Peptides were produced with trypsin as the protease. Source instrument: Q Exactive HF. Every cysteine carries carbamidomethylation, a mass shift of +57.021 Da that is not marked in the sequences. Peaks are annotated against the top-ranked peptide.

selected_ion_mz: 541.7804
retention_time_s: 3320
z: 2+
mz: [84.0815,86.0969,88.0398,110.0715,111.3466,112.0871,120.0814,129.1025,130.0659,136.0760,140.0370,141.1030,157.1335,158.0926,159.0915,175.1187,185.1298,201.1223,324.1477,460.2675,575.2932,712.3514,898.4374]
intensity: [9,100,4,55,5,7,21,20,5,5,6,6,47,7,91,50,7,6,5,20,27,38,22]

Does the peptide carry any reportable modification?
Modifications to report: none.

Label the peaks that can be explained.
175.1187 -> y1, 460.2675 -> y3, 575.2932 -> y4, 712.3514 -> y5, 898.4374 -> y6, 185.1298 -> b2, 158.0926 -> y1-17, 157.1335 -> a2, 324.1477 -> internal WH, 86.0969 -> imm. L/I, 88.0398 -> imm. D, 110.0715 -> imm. H, 112.0871 -> imm. R-17, 159.0915 -> imm. W

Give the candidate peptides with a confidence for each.
ALWHDWVR - 99%

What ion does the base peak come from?
At m/z 86.0969 the ion is imm. L/I, which denotes the immonium ion of leucine or isoleucine.

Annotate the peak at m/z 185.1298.
Identity of m/z 185.1298: b2 - the first 2 residues (AL), charge 1+.

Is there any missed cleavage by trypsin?
There are none.